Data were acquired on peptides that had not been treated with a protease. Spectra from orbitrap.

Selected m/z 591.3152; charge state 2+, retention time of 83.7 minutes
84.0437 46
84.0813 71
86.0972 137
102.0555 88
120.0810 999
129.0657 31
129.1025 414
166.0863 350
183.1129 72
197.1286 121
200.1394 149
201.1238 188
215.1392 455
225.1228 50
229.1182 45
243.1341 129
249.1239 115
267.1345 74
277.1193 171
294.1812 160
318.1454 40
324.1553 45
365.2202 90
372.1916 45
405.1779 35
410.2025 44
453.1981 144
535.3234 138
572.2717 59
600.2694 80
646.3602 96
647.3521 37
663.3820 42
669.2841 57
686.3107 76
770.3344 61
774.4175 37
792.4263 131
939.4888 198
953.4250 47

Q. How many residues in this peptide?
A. Residues: 10.

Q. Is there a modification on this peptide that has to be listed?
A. Negative.

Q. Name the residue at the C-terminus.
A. F, that is, phenylalanine.

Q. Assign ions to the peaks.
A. 166.0863 -> y1, 294.1812 -> y2, 365.2202 -> y3, 535.3234 -> y5, 663.3820 -> y6, 792.4263 -> y7, 939.4888 -> y8, 243.1341 -> b2, 646.3602 -> y6-NH3, 774.4175 -> y7-H2O, 225.1228 -> b2-H2O, 372.1916 -> b3-H2O, 686.3107 -> b6-H2O, 102.0555 -> a1, 215.1392 -> a2, 200.1394 -> internal-AK, 249.1239 -> internal-FE-CO, 277.1193 -> internal-FE, 405.1779 -> internal-FEQ, 84.0437 -> E-H2O immonium, 84.0813 -> K-NH3 immonium, 86.0972 -> L/I immonium, 120.0810 -> F immonium

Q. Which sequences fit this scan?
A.
  ELFEQGLAKF (prob. 99%)

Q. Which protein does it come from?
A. Deubiquitinase MYSM1 (MYSM1, Q5VVJ2), residues 127 to 136.

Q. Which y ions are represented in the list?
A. y1, y2, y3, y5, y6, y7 and y8.

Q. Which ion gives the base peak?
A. The ion F immonium gives the peak at m/z 120.0810; it corresponds to the immonium ion of phenylalanine.

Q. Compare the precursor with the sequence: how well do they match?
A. theoretical_mz=591.3137; error=+2.6 ppm.